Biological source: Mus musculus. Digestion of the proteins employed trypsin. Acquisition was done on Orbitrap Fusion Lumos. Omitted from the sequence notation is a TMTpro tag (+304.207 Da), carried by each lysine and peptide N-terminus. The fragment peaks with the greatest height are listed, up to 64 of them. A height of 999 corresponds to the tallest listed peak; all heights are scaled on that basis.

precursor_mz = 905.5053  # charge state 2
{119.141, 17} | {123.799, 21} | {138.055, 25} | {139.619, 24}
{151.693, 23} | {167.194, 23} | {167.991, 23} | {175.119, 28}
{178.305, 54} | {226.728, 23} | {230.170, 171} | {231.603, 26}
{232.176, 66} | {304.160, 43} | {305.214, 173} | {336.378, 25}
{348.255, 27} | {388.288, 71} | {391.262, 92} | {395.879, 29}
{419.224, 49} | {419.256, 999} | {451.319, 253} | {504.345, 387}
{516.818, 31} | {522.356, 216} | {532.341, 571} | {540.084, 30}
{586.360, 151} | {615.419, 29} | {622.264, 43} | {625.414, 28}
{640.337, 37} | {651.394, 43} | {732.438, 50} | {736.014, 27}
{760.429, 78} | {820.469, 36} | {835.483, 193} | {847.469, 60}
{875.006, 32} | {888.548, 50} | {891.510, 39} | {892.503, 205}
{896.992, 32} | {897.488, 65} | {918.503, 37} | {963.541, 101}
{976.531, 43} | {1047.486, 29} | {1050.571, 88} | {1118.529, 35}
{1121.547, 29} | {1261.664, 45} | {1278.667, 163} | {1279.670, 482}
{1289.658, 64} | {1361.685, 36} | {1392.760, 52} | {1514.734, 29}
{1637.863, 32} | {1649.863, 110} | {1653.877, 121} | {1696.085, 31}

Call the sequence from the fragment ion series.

Taking the precursor at m/z 905.5053 with its charge of 2+, we get a neutral mass of 1808.996 Da.

Beginning at water plus a proton (19.018), read the y ions from the C-terminus:
y1 451.319: +432.301 = K(+304.21)
y2 522.356: +71.037 = A
y3 651.394: +129.038 = E
y5 835.483: +184.089 = a gap, perhaps P + S
y6 892.503: +57.020 = G
y7 963.541: +71.038 = A
y8 1050.571: +87.030 = S
y10 1278.667: +228.096 = a gap, perhaps D + L/I, or E + V, or M + P, or N + N
End of the y ladder to MH+: 531.34 = a gap, perhaps A + R, or L/I + N, or Q + V, after taking off the terminal +304.21

b ions: N-terminus first, starting mass one proton (1.007):
b1 419.256: +418.249 = N with the terminal +304.21
b2 532.341: +113.085 = L/I
b4 760.429: +228.088 = a gap, perhaps M + P, or N + N
b5 847.469: +87.040 = S
b6 918.503: +71.034 = A

Reading, N- to C-terminus: NL<gap 228.088>SAG<gap 184.089>EAK (unresolved stretches are given as masses). Each L may be isoleucine.

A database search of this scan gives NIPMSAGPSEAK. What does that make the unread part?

The gap of 228.088 is PM, calculated 228.093.
The gap of 184.089 is PS, calculated 184.085.
Calculated mass 1808.995 Da; observed 1808.996 Da.

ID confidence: almost certain, 99%
Assignments: intact tag = 305.214 | a1 = 391.262 | b1 = 419.256 | y1 = 451.319 | a2 = 504.345 | y2 = 522.356 | b2 = 532.341 | y3 = 651.394 | a4 = 732.438 | b4 = 760.429 | y5 = 835.483 | b5 = 847.469 | y6 = 892.503 | p-NH3++ = 896.992 | p-NH3++ isotope = 897.488 | b6 = 918.503 | y7 = 963.541 | y8 = 1050.571 | y10 = 1278.667